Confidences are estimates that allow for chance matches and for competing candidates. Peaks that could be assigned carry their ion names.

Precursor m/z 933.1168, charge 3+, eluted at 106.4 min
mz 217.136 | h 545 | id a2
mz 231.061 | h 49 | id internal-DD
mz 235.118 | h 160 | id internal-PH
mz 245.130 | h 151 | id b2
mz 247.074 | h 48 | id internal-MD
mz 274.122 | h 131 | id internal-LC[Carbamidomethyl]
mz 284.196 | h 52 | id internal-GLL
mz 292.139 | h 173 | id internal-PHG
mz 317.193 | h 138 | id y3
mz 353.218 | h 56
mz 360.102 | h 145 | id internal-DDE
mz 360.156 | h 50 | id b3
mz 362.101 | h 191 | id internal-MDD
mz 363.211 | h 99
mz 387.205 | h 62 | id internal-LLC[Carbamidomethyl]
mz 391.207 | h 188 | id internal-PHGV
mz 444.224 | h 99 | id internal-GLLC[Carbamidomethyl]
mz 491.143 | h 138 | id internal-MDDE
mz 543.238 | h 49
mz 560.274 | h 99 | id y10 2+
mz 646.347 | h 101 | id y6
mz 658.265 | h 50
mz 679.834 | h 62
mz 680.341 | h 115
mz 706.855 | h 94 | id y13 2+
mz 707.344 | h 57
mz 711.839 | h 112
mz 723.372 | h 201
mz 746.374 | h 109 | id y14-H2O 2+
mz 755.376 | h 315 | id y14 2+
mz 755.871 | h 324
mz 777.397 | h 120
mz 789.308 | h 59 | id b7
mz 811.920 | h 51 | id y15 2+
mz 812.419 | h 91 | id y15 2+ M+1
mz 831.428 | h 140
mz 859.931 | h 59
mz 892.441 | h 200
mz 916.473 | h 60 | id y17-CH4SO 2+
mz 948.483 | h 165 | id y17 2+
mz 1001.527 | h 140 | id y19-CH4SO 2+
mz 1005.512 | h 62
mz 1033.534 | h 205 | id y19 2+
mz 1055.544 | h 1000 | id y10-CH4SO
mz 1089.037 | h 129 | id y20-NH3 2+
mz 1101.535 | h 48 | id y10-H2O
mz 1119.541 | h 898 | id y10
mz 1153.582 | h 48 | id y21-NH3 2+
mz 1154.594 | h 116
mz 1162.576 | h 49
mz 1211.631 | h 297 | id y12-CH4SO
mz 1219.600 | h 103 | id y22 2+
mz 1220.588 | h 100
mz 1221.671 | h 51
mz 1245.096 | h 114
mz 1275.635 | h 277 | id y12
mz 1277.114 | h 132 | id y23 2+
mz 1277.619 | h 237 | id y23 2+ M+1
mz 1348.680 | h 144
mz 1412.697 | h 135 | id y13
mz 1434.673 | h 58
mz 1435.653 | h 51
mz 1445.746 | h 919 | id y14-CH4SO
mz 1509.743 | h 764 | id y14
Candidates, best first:
1) IMDDEQGLLC[Carbamidomethyl]IPHGVPTM[Oxidation]QSIEAAR (near certain, 99%)
Mods: carbamidomethylation on C10 and oxidation on M18
Elemental formula: C117H193N33O40S3
Mass error: +1.5 ppm
Matched intensity: 79%
Cleavages seen: 12 of 24
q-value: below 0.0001
Source protein: Plasminogen receptor (KT) (MEDL_8679, A0A8S3QFW2)
Protein positions: 113-137
Organism: Mytilus edulis
Stretches of unproven order: I1-M2, D4-Q6, L9-C10, G14-V15, P16-Q19, S20-E22, A23-R25

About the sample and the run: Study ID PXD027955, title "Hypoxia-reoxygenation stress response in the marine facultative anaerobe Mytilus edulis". Sample organism: Mytilus edulis. Digestion: trypsin. Acquired on Q Exactive.